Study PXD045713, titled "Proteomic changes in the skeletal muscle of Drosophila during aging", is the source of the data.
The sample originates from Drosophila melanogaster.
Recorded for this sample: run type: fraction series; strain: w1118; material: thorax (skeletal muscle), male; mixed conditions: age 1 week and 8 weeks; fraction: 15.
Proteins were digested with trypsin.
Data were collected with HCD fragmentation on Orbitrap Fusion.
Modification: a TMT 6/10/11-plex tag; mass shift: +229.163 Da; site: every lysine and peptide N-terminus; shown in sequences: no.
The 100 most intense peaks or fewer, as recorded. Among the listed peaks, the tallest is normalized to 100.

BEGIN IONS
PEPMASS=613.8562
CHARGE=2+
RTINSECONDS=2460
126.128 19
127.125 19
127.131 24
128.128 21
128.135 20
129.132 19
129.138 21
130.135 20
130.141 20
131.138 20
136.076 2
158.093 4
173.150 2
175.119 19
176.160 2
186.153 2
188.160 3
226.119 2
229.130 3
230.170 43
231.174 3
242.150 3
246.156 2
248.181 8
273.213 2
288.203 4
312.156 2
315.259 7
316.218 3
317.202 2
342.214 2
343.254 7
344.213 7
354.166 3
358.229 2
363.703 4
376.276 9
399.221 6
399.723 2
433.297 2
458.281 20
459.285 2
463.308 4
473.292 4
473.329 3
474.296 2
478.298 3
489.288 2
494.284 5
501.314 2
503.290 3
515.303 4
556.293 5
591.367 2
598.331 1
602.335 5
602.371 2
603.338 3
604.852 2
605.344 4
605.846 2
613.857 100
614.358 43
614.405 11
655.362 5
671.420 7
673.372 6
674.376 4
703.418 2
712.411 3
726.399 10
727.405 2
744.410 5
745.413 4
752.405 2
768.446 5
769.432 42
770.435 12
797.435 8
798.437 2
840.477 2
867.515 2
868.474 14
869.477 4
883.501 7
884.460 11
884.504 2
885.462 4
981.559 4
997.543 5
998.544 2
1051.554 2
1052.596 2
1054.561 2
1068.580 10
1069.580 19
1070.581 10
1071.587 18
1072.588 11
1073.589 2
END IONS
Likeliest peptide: IDGPNAALAR
Conf.: firm
Modifications: only the fixed ones
Molecular formula: C50[13C]4H92N15[15N]O16
Calculated mass: 1225.6982 Da
Bond coverage: 8 of 9
Peak assignments: 613.857: precursor^2, 614.358: precursor^2 iso1, 230.170: tag ion, 769.432: y8, 127.131: tag reporter, 129.138: tag reporter, 128.128: tag reporter, 130.135: tag reporter, 131.138: tag reporter, 130.141: tag reporter, 128.135: tag reporter, 458.281: b2, 126.128: tag reporter, 127.125: tag reporter, 175.119: y1, 129.132: tag reporter, 868.474: b7, 770.435: y8 iso1, 884.460: y9, 726.399: b5, 797.435: b6, 343.254: b1, 315.259: a1, 515.303: b3, 981.559: b8, 158.093: y1-17, 605.344: precursor-17^2, 869.477: b7 iso1, 885.462: y9 iso1, 229.130: y2-17, 712.411: y7, 231.174: tag ion iso1, 604.852: precursor-18^2, 727.405: b5 iso1, 752.405: y8-17, 798.437: b6 iso1, 342.214: y3-17, 840.477: a7, 459.285: b2 iso1, 1052.596: b9, 501.314: y5, 605.846: precursor-17^2 iso1, 246.156: y2, 598.331: y6-17